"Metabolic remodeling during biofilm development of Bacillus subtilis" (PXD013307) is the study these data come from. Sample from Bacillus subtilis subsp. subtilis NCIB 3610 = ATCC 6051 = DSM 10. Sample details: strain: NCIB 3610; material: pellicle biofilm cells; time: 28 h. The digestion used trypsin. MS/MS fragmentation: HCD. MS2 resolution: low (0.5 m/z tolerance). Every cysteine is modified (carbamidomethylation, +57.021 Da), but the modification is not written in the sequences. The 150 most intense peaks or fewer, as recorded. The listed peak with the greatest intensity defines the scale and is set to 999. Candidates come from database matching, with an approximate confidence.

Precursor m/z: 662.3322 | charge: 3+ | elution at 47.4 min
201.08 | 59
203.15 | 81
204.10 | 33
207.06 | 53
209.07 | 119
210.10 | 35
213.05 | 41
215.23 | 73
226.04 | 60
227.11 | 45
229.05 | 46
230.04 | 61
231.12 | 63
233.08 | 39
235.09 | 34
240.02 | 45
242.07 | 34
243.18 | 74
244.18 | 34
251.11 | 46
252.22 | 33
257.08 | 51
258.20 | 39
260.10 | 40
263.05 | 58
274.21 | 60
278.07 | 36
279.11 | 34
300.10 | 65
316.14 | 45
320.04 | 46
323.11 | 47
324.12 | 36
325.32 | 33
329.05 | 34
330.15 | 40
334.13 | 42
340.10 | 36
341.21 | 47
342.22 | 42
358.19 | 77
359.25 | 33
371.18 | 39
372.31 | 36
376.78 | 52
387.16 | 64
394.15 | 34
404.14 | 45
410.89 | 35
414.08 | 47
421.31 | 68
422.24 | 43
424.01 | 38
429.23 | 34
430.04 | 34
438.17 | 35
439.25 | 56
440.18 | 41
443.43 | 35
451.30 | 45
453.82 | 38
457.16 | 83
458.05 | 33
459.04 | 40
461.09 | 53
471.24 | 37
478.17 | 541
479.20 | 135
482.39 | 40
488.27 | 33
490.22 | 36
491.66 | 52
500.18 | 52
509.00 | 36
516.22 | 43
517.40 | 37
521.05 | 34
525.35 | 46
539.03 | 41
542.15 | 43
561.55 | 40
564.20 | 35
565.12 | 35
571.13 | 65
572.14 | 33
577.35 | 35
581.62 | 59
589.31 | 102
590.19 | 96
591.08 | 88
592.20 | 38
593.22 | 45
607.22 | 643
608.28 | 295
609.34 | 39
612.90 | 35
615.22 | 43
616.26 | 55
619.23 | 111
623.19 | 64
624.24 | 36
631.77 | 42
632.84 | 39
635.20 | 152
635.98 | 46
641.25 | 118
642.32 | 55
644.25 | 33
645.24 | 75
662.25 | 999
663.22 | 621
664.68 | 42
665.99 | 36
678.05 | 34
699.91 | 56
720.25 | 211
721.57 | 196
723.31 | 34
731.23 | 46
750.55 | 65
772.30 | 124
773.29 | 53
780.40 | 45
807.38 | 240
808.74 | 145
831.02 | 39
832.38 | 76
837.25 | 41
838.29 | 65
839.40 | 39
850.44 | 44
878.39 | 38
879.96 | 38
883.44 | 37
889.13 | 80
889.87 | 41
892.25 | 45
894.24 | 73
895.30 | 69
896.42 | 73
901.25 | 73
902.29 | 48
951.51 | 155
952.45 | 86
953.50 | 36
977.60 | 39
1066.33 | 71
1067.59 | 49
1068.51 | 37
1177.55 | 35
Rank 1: ALDNKVMFDGSSIEGFVR
Confidence: high
Cleavages seen: 14 of 17
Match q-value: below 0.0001
What each peak is: y2 274.21, y3 421.31, y4 478.17, y5 607.22, y6 720.25, y7 807.38, y8 894.24, y9 951.51, y10 1066.33, b3 300.10, b4 414.08, b5 542.15, b6 641.25, b7 772.30, y4 isotope 479.20, y5 isotope 608.28, b6 isotope 642.32, b7 isotope 773.29, y9 isotope 952.45